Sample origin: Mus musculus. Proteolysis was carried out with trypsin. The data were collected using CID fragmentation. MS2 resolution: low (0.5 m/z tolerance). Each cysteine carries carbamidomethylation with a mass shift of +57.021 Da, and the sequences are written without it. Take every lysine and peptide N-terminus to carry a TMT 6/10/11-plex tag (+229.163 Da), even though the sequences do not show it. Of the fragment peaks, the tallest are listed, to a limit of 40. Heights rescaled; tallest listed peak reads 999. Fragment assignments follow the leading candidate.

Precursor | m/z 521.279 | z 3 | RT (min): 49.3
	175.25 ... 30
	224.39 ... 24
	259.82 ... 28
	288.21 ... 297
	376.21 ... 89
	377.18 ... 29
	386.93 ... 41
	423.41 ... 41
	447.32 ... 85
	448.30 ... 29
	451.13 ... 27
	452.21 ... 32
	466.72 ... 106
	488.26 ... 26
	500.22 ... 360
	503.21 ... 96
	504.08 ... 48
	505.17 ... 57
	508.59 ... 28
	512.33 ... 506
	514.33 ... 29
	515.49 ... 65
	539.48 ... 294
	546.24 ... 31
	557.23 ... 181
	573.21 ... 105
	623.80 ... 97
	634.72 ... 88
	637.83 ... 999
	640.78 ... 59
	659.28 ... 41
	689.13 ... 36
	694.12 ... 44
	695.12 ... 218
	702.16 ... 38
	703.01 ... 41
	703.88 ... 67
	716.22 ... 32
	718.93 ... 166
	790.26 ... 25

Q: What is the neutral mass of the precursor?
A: The expression (m/z − 1.00728) × 3 evaluates to 1560.815 Da.

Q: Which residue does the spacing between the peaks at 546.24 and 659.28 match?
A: The peaks are 113.04 apart, matching leucine or isoleucine (L/I) with residue mass 113.08.

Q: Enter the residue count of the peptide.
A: It contains 10 residues.

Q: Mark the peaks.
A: y1 = 175.25 | y2 = 288.21 | b6-H2O 2+ or b6-NH3 2+ = 500.22 | b2 = 514.33 | y4 = 546.24 | b7 2+ = 573.21 | b8 2+ = 637.83 | y5 = 659.28

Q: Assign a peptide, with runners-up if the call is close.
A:
- QREEMLEEIR	confident, 99%

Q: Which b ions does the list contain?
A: b2, b7 and b8.

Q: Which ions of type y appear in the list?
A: y1, y2, y4 and y5.